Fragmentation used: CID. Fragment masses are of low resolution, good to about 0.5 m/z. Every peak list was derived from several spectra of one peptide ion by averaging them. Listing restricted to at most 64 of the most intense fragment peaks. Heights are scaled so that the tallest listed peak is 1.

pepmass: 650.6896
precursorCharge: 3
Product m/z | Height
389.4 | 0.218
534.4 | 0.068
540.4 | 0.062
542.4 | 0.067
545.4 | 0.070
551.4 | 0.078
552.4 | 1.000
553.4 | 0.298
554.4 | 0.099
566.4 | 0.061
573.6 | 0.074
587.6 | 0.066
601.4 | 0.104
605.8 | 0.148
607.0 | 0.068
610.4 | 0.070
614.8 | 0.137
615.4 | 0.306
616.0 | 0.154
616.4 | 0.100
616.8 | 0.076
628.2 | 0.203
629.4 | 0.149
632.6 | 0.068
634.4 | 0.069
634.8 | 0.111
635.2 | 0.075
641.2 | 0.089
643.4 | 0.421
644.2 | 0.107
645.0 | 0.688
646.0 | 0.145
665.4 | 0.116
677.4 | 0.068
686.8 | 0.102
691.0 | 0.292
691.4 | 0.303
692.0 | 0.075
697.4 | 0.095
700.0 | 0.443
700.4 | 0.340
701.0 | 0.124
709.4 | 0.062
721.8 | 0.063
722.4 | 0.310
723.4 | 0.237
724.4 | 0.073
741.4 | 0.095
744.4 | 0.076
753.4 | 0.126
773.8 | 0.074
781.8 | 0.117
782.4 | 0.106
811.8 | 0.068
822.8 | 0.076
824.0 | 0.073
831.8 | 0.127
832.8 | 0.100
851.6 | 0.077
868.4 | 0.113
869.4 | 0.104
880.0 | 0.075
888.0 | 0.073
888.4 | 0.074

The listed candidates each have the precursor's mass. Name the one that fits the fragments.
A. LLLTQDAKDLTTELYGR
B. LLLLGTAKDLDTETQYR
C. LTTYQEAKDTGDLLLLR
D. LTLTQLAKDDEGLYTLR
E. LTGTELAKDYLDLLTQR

D: LTLTQLAKDDEGLYTLR.

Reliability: confident, 99%
Assigned peaks:
| m/z | ion |
|---|---|
| 389.4 | y3 |
| 534.4 | y4-H2O |
| 552.4 | y4 |
| 553.4 | y4 13C |
| 605.8 | y10++ or b11-H2O++ |
| 614.8 | b11++ |
| 641.2 | y11++ |
| 643.4 | b12++ |
| 645.0 | p-H2O+++ |
| 665.4 | y5 |
| 697.4 | y12++ |
| 700.0 | b13++ |
| 722.4 | y6 |
| 741.4 | b7 |
| 781.8 | b14++ |
| 868.4 | y15++ |